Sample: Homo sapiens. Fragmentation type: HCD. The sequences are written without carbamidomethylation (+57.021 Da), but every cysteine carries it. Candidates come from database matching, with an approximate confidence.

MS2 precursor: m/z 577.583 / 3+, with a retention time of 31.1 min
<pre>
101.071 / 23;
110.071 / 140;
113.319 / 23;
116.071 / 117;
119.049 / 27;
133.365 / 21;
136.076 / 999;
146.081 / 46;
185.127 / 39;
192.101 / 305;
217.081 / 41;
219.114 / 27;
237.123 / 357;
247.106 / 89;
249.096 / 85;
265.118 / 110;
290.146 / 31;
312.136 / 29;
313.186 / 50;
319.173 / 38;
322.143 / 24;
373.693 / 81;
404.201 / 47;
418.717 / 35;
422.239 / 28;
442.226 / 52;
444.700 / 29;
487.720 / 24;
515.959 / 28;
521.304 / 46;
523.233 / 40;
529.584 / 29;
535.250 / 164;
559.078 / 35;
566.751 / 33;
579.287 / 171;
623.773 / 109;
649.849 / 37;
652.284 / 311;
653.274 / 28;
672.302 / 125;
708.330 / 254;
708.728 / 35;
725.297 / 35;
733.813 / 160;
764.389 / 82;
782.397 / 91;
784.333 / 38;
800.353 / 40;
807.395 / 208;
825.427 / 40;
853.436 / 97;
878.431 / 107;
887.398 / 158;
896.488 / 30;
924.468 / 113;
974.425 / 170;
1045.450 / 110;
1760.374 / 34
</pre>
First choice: YTYGGGSASSQHSEGSR - high
Mods: none
Chemical formula: C70H103N23O29
Calculated monoisotopic mass: 1729.7292 Da
Protein match: Segment polarity protein dishevelled homolog DVL-2 (DVL2, O14641)
Position in protein: 574-590
Measured neutral mass: 1729.727 Da
Order not shown by the fragments: S13-E14, G15-R17
Peak assignments:
319.173 → y3 +GSR
535.250 → y5 +SE
672.302 → y6 +H
800.353 → y7 +Q
887.398 → y8 +S
974.425 → y9 +S
487.720 → y9 2+
1045.450 → y10 +A
523.233 → y10 2+
566.751 → y11 2+ +S
623.773 → y13 2+ +GG
652.284 → y14 2+ +G
733.813 → y15 2+ +Y
784.333 → y16 2+ +T
265.118 → b2 +YT
725.297 → y15-NH3 2+
247.106 → b2-H2O
237.123 → a2
217.081 → int SE
101.071 → immonium Q
110.071 → immonium H
136.076 → immonium Y